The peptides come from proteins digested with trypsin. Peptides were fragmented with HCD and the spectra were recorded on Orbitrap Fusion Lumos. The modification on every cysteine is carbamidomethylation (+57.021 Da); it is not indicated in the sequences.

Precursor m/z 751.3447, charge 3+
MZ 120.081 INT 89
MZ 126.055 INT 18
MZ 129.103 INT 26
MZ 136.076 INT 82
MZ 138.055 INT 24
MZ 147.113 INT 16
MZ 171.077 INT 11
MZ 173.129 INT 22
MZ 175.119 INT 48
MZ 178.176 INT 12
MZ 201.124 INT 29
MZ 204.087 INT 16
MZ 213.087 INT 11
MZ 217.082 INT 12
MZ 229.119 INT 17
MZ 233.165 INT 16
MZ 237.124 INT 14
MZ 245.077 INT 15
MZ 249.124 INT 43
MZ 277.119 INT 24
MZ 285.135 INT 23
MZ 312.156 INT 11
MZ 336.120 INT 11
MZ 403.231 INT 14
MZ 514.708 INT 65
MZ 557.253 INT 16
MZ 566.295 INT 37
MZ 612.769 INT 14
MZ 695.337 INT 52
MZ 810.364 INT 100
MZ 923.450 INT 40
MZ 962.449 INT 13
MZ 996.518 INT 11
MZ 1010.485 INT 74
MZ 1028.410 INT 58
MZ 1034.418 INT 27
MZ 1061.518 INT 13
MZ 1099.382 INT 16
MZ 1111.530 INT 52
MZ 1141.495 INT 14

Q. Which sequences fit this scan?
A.
1) FQ[Deamidated]SSHHSTDITSLDQ[Deamidated]YVER | confident

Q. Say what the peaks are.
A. 175.119 -> y(1); 403.231 -> y(3); 566.295 -> y(4); 695.337 -> y(5); 810.364 -> y(6); 923.450 -> y(7); 1010.485 -> y(8); 1111.530 -> y(9); 277.119 -> b(2); 1028.410 -> b(9); 514.708 -> b(9)^2+; 1141.495 -> b(10); 612.769 -> b(11)-H2O^2+; 249.124 -> a(2); 173.129 -> int(SL-CO); 201.124 -> int(SL); 217.082 -> int(Q[Deamidated]S); 229.119 -> int(DI); 245.077 -> int(DQ[Deamidated]); 120.081 -> imm F; 136.076 -> imm Y

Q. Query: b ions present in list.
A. b2, b9 and b10.

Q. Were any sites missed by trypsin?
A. Missed cleavages: none.

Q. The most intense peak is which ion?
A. m/z 810.364, ion y(6), the last 6 residues (DQYVER), charge 1+.

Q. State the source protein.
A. Endoplasmin (Hsp90b1, P08113, Mus musculus), residues 512 to 530.